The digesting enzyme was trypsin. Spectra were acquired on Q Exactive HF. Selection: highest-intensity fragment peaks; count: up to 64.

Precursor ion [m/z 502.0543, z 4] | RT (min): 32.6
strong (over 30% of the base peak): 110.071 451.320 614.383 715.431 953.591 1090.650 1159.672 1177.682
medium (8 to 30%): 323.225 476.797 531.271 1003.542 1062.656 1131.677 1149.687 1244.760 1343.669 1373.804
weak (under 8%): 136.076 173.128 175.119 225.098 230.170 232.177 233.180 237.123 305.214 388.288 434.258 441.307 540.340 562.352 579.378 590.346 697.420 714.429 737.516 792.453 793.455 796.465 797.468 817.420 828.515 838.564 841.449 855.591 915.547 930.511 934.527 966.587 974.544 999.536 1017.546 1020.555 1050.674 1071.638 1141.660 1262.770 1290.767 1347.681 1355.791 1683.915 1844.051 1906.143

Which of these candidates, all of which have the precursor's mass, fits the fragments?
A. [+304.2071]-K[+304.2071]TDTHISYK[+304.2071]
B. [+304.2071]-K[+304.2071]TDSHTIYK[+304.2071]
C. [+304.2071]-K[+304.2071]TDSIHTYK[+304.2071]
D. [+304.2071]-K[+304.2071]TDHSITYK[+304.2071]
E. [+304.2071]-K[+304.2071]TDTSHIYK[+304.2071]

D

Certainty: 99%
Identified fragments:
y1 451.32
y2 614.38
y3 715.43
y4 828.52
y5 915.55
b1 737.52
b2 838.56
b3 953.59
b4 1090.65
b5 1177.68
b6 1290.77
y3-H2O 697.42
b5-H2O 1159.67
b7-H2O 1373.80
a4 1062.66
a5 1149.69
a6 1262.77
internal-HS 225.10
imm H 110.07
imm Y 136.08
whole tag 305.21